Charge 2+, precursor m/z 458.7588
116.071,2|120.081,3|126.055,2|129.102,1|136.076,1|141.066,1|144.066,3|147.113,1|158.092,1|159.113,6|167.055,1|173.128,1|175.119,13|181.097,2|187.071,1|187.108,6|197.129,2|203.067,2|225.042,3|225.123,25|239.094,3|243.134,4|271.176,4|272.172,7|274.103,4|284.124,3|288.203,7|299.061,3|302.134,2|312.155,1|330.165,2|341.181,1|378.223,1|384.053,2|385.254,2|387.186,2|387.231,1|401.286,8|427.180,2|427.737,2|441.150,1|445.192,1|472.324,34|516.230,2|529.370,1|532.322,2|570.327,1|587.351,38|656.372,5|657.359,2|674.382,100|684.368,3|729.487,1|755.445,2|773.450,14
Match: [Acetyl]-TVSDAILR
Confidence: 0.99
Molecular formula: C39H69N11O14
Theoretical neutral mass: 915.5025 Da
Share of listed intensity explained: 86%
Bonds covered: 7 of 7
Source protein: Sorting nexin-11 (SNX11, Q9Y5W9)
Protein positions: 146-153
Taxon: Homo sapiens
Marked peaks: 116.071 a1; 144.066 b1; 158.092 y1-NH3; 159.113 internal VS-CO; 175.119 y1; 187.071 internal DA; 187.108 internal VS; 203.067 internal SD; 225.123 b2-H2O; 243.134 b2; 271.176 y2-NH3; 274.103 internal SDA; 284.124 internal VSD-H2O; 288.203 y2; 302.134 internal VSD; 312.155 b3-H2O; 330.165 b3; 378.223 y7-H2O²⁺; 387.186 internal SDAI; 387.231 y7²⁺; 401.286 y3; 427.180 b4-H2O; 445.192 b4; 472.324 y4; 516.230 b5; 570.327 y5-NH3; 587.351 y5; 656.372 y6-H2O; 657.359 y6-NH3; 674.382 y6; 755.445 y7-H2O; 773.450 y7

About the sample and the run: The specimen is from Homo sapiens. Precursor fragmentation: HCD.